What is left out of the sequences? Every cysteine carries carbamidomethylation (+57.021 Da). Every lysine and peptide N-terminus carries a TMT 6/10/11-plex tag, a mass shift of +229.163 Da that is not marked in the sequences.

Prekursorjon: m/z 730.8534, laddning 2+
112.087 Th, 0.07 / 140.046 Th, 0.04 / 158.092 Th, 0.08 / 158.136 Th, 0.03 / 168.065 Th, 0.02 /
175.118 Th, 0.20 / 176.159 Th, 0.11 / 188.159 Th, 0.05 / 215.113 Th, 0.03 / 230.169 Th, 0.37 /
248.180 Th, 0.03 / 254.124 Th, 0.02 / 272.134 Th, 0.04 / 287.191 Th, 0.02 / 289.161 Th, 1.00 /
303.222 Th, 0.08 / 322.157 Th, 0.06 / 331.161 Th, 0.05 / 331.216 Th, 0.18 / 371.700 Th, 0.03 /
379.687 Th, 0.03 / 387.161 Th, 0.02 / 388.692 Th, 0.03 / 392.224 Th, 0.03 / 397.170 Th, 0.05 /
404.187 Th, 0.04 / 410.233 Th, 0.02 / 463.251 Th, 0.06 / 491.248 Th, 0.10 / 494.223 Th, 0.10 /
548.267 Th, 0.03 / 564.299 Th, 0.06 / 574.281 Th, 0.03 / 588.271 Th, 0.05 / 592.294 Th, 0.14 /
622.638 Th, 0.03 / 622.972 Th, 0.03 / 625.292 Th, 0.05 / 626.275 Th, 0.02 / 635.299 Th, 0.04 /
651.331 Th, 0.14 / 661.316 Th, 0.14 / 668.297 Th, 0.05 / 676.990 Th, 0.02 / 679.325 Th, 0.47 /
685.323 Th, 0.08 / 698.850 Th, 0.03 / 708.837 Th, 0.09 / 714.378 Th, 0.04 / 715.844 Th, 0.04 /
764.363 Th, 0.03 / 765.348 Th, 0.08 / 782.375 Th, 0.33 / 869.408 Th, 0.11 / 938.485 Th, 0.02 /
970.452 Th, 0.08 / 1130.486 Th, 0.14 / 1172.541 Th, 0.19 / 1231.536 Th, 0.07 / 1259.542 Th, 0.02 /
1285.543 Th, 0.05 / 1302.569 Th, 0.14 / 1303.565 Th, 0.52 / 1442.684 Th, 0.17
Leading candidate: TCTSPPPSDGGR
Conf.: high
Alternatives: nothing close
Chemical formula: C56[13C]4H98N17[15N]O22S
Monoisotopic mass: 1459.6928 Da
Bond coverage: 9 of 11
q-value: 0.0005
Protein's organism: Nematostella vectensis
Neutral mass: 1459.692 Da
Labelled peaks:
175.118: y1
289.161: y3
404.187: y4
588.271: y6
685.323: y7
782.375: y8
869.408: y9
970.452: y10
1130.486: y11
331.216: b1
491.248: b2
592.294: b3
679.325: b4
1172.541: b9
158.092: y1-NH3
215.113: y2-NH3
272.134: y3-NH3
387.161: y4-NH3
668.297: y7-NH3
764.363: y8-H2O
765.348: y8-NH3
574.281: b3-H2O
661.316: b4-H2O
303.222: a1
463.251: a2
564.299: a3
651.331: a4
397.170: internal PPSD
494.223: internal PPPSD
112.087: immonium R-NH3
230.169: cleaved tag

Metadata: The sample was taken from Nematostella vectensis. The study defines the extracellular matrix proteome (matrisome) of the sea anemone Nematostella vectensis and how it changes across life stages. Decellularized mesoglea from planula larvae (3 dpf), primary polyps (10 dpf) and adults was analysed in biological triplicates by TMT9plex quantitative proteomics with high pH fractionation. Experimental condition: material: decellularized mesoglea (extracellular matrix). Protease: trypsin. The mass spectrometer used for acquisition was Q Exactive.